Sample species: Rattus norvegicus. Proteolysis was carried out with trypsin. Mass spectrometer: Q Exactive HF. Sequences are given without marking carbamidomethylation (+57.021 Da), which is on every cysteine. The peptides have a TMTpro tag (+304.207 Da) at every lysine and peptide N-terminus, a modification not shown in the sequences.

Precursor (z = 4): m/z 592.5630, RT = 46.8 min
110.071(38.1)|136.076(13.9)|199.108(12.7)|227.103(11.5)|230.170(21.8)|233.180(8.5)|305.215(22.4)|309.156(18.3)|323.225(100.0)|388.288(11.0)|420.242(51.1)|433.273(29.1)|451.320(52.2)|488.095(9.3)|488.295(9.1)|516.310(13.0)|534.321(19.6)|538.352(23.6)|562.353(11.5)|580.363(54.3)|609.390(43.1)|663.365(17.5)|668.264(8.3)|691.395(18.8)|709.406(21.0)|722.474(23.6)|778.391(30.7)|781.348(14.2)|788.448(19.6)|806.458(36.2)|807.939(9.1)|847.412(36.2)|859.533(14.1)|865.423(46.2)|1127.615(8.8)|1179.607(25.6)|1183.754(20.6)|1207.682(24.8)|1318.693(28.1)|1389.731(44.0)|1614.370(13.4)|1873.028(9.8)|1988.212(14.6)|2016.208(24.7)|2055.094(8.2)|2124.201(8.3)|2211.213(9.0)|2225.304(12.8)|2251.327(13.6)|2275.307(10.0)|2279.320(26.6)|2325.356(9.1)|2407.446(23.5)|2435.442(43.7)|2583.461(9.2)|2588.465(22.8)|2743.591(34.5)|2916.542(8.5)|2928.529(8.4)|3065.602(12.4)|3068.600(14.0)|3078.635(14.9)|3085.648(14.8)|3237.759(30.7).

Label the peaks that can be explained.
[(110.071, "immonium H"), (305.215, "intact tag"), (433.273, "b1"), (451.320, "y1"), (516.310, "b2-H2O"), (534.321, "b2"), (538.352, "y2"), (609.390, "y3"), (663.365, "b3"), (722.474, "y4"), (778.391, "b4"), (847.412, "b5-H2O"), (859.533, "y5"), (865.423, "b5"), (1318.693, "y9"), (1389.731, "y10")]

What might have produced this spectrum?
QTEDSLASEQDHLASK
Confidence: 0.99
Other candidates: n/a

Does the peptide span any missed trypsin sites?
Zero.

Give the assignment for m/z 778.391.
The peak at m/z 778.391 belongs to b4, i.e. the first 4 residues (QTED), charge 1+.

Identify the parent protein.
Kinectin 1 (Ktn1, A0A8I6A4W2), residues 620 to 635.